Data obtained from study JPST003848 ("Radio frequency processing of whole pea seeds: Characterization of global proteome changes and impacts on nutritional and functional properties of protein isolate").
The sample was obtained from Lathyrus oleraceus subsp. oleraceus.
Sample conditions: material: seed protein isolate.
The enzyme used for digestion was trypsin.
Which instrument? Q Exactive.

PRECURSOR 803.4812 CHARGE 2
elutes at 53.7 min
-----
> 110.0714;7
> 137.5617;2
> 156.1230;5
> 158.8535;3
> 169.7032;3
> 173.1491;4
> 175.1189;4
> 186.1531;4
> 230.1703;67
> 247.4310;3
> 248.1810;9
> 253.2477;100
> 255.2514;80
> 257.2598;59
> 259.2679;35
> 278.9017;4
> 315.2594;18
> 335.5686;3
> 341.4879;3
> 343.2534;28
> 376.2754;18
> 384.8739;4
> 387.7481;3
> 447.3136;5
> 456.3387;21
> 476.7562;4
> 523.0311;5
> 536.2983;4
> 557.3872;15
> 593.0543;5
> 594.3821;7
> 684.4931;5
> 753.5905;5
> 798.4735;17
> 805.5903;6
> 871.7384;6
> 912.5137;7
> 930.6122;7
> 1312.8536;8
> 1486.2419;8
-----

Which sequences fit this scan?
- (+229.16)-LLTHNGFFAK(+229.16) [99%]

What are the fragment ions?
mz,ion
230.1703,tag ion
343.2534,b1
456.3387,b2
315.2594,a1
376.2754,y1
798.4735,y5
557.3872,b3
594.3821,y3
110.0714,immonium H
912.5137,y6
447.3136,y2

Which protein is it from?
(+)-6a-hydroxymaackiain 3-O-methyltransferase 1 (HMM1, O24305, Pisum sativum), residues 77 to 86; it is shared, with other genes numbering 2.

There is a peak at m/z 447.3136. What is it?
At m/z 447.3136: y2, corresponding to the last 2 residues (AK), charge 1+.

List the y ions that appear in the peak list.
y1, y2, y3, y5 and y6.